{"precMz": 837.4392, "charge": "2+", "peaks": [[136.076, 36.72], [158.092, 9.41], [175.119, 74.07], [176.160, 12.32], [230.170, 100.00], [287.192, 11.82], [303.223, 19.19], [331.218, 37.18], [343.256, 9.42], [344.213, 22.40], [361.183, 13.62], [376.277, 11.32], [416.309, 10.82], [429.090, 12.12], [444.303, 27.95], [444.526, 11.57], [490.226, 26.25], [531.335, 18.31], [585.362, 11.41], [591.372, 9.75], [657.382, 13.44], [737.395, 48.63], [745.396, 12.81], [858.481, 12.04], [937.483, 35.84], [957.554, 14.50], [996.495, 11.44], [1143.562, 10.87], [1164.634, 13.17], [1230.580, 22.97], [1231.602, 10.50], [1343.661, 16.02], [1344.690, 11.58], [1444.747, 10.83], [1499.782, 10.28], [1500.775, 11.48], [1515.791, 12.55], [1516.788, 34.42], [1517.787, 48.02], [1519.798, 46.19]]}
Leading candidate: (tmt)-TLSFGSDLNYATR
ID confidence: high
Chemical formula: C71[13C]4H117N18[15N]O24; Calculated mass: 1672.8623 Da; Precursor mass error: +0.9 ppm; Explained intensity: 54%; Cleavages seen: 5 of 12; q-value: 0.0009; Source protein: Eukaryotic translation initiation factor 3 subunit A (Eif3a, Q1JU68); Protein positions: 490-502; Taxon: Rattus norvegicus
Assignments:
175.12  y1
737.40  y6
1230.58  y11
1343.66  y12
331.22  b1
444.30  b2
531.34  b3
937.48  b7
158.09  y1-NH3
490.23  y9-NH3^2+
303.22  a1
416.31  a2
136.08  immonium Y
230.17  intact tag

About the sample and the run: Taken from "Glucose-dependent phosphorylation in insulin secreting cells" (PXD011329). The sample originates from Rattus norvegicus. Recorded for this sample: strain: INS-1E; material: cell lysate; medium: Krebs-Ringer bicarbonate HEPES buffer; multiplexed conditions: high glucose 16.7 mM and low glucose 2.5 mM at 5, 30 and 60 min. Protein cleavage by trypsin. Mass spectrometer: LTQ Orbitrap Elite.